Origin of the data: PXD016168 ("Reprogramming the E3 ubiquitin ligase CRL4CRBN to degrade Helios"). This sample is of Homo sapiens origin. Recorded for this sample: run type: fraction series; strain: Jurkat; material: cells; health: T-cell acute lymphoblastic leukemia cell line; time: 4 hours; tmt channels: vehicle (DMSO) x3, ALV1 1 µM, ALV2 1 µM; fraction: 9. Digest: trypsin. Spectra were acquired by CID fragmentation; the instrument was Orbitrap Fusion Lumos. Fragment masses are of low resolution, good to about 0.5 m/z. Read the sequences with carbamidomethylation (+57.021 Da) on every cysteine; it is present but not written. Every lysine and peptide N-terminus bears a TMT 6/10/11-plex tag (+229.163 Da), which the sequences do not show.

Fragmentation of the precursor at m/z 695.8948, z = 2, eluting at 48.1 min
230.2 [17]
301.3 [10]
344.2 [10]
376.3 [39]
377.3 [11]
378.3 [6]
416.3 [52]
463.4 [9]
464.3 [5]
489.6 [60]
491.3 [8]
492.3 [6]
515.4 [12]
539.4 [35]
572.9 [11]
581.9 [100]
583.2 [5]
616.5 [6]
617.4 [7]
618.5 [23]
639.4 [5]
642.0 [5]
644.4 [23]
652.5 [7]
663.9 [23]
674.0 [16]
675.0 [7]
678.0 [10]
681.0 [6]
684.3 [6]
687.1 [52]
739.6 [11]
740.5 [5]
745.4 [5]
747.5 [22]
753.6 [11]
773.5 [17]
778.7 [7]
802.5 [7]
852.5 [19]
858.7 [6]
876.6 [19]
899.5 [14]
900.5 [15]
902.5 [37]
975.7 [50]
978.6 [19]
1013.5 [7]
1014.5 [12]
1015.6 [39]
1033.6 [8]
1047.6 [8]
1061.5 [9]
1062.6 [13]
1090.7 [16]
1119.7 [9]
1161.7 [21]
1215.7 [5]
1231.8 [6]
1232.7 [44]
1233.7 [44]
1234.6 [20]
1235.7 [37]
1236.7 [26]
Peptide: ADVEEEIK
Confidence: 99%
Other candidates: -
Calculated monoisotopic mass: 1389.7757 Da
Precursor mass error: -0.5 ppm
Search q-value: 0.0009
Protein match: Rab GTPase-binding effector protein 1 (RABEP1, Q15276)
Protein positions: 338-345
Protein's organism: Homo sapiens
Order not fixed by the main ion series: none
Fragment ions: 301.3 b1, 376.3 y1, 377.3 y1 M+1, 416.3 b2, 489.6 y2, 515.4 b3, 618.5 y3, 644.4 b4, 687.1 p-H2O^2, 745.4 a5, 747.5 y4, 773.5 b5, 858.7 y5-H2O, 876.6 y5, 902.5 b6, 975.7 y6, 1015.6 b7, 1090.7 y7